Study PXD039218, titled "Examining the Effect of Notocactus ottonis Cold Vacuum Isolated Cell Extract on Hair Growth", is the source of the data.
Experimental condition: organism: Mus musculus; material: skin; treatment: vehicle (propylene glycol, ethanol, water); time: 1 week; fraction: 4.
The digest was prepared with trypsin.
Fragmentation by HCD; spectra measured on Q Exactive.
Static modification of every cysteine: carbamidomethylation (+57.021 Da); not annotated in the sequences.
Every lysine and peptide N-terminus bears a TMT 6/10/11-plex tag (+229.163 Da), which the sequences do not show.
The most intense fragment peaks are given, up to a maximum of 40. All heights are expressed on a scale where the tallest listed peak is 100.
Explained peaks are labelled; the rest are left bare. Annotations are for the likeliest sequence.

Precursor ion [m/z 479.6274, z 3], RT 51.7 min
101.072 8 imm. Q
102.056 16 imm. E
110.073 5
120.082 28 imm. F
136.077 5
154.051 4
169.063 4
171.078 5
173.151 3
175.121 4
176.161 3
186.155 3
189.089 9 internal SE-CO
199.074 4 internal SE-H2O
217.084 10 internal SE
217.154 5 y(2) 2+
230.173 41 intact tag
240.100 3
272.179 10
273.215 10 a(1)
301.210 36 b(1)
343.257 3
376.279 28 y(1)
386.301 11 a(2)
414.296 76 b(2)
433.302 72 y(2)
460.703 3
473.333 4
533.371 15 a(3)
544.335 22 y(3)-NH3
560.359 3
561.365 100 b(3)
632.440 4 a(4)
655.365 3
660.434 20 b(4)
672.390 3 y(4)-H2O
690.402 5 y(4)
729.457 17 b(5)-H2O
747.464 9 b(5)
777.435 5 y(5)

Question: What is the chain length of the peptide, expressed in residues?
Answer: Its length is 9 residues.

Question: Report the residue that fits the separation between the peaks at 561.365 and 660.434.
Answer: Difference 99.069, in line with valine (V) (residue mass 99.068).

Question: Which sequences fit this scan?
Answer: ALFVSEQGK (0.99)

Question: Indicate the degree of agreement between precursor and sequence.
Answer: Calculated m/z: 479.6220; error: +11.3 ppm.

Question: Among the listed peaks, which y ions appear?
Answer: y1, y2, y4 and y5.

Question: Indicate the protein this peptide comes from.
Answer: Complement factor B (Cfb, P04186, Mus musculus), residues 627 to 635; number of other genes with the same peptide: 1.

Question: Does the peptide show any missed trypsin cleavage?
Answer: It has none.